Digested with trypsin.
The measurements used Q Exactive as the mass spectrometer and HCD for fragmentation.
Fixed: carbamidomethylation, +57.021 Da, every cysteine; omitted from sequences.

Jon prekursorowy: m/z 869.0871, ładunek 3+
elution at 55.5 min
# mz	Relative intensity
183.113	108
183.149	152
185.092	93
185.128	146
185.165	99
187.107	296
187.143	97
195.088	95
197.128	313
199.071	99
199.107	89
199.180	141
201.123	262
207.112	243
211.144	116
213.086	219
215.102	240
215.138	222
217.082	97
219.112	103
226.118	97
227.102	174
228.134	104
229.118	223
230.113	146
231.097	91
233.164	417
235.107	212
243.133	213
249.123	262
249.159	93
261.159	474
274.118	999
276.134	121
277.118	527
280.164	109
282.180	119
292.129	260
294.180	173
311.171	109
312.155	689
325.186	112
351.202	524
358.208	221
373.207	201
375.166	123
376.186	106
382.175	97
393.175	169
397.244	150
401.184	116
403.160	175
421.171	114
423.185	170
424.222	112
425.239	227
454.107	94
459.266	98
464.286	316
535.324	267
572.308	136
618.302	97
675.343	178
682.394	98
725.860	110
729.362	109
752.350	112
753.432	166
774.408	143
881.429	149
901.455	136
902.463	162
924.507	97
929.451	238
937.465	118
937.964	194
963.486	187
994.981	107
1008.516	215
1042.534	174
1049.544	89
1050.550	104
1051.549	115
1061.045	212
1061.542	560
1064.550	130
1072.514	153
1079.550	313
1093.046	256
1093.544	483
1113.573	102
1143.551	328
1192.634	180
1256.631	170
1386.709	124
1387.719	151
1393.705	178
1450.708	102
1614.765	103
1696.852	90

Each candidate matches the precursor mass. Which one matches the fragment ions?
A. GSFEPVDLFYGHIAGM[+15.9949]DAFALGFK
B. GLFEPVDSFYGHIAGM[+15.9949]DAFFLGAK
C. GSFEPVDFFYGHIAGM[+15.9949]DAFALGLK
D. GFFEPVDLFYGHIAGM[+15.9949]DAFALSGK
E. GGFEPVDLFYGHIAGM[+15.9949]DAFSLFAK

Answer: A
Ion types: b and y; matched: 17 for A, 9 for B, 5 for C, 0 for D and 1 for E.

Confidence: very high, 99%
Marked peaks:
mz,ion
274.12,b3-H2O+
292.13,b3+
294.18,y2+
312.16,internal PVD
351.20,y3+
376.19,internal DLF
393.18,a4+
403.16,b4-H2O+
421.17,b4+
424.22,internal LFY
425.24,internal PVDL
464.29,y4+
535.32,y5+
572.31,internal PVDLF
682.39,y6+
725.86,y14++
753.43,y7+
937.47,y17++
937.96,y17++ isotope
994.98,y18++
1008.52,y10-CH4SO+
1061.05,y20-CH4SO++
1072.51,y10+
1079.55,y11-CH4SO+
1093.05,y20++
1093.54,y20++ isotope
1143.55,y11+
1192.63,y12-CH4SO+
1256.63,y12+
1386.71,y14-CH4SO+
1387.72,y14-CH4SO+ isotope
1393.71,y13+
1450.71,y14+
1696.85,y16-CH4SO+